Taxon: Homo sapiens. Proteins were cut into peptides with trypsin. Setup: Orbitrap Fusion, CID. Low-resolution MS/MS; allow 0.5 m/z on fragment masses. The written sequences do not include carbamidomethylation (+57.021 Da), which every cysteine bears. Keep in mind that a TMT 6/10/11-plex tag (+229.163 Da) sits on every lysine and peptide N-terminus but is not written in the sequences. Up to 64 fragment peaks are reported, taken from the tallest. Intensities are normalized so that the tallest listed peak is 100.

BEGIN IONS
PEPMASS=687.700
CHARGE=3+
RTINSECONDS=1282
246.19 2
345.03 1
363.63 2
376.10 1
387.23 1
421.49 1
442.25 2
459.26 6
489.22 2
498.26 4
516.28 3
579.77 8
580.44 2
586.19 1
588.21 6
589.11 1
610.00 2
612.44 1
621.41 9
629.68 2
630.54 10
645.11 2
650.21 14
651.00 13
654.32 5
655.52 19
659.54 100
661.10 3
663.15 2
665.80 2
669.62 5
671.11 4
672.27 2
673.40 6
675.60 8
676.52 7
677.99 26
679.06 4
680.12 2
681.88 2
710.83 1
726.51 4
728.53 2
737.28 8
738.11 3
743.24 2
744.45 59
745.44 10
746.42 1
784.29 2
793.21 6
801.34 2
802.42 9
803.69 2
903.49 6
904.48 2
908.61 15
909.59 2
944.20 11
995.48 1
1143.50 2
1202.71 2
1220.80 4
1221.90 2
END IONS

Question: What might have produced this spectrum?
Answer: QDLSAPPGYTLTENVAR (confident, 99%)

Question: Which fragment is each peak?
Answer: 246.19 (y2), 459.26 (y4), 498.26 (b8^2), 579.77 (b9^2), 588.21 (y5), 589.11 (y5 M+1), 621.41 (b10-18^2), 630.54 (b10^2), 650.21 (y12-18^2), 659.54 (y12^2), 673.40 (b4), 677.99 (b11-18^2), 744.45 (b5), 745.44 (b5 M+1), 802.42 (y7), 903.49 (y8), 904.48 (y8 M+1), 908.61 (b15^2), 944.20 (b16^2)

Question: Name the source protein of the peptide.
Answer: Microtubule cross-linking factor 1 (MTCL1, Q9Y4B5), residues 1835 to 1851.

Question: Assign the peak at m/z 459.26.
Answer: m/z 459.26 is identified as y4, representing the last 4 residues (NVAR), charge 1+.

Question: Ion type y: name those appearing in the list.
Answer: y2, y4, y5, y7, y8 and y12.